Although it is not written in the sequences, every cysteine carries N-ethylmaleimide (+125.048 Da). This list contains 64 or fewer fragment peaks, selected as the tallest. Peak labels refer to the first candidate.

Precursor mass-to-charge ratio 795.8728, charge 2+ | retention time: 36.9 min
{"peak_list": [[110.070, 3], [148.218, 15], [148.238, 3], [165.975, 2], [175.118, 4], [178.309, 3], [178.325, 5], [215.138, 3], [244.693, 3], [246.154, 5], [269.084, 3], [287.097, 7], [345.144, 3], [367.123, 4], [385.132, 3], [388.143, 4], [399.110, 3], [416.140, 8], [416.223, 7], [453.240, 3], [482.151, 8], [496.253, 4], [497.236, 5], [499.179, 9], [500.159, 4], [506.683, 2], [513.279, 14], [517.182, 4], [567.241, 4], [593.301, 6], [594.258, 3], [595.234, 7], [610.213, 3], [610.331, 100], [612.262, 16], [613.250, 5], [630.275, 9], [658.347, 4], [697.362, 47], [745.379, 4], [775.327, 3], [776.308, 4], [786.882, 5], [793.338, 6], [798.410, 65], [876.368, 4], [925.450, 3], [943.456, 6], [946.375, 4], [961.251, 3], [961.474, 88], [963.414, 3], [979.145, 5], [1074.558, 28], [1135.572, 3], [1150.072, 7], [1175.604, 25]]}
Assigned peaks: 175.118 y1 +R, 416.223 y4 +PGS, 513.279 y5 +P, 610.331 y6 +P, 697.362 y7 +S, 798.410 y8 +T, 961.474 y9 +Y, 1074.558 y10 +L, 1175.604 y11 +T, 287.097 b3 +DGN, 416.140 b4 +E, 517.182 b5 +T, 630.275 b6 +L, 793.338 b7 +Y, 496.253 y5-NH3, 593.301 y6-NH3, 943.456 y9-H2O, 269.084 b3-H2O, 399.110 b4-NH3, 499.179 b5-H2O, 500.159 b5-NH3, 612.262 b6-H2O, 613.250 b6-NH3, 775.327 b7-H2O, 776.308 b7-NH3, 876.368 b8-H2O, 963.414 b9-H2O, 388.143 a4, 215.138 internal TL
Assignment: DGNETLYTSPPPGSR, very high
Modifications: none
Calculated mass: 1589.7322 Da
Precursor error: -0.7 ppm
Measured neutral mass: 1589.731 Da
Stretches of unproven order: D1-N3, P12-S14

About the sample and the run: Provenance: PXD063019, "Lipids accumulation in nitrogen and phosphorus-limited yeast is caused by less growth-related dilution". The study's record names Yarrowia lipolytica and Rhodotorula toruloides. Experimental condition: strain: IFO0880; material: cells; method: label-free data-dependent acquisition, Orbitrap Fusion Lumos. Digest: trypsin. Fragmentation by HCD.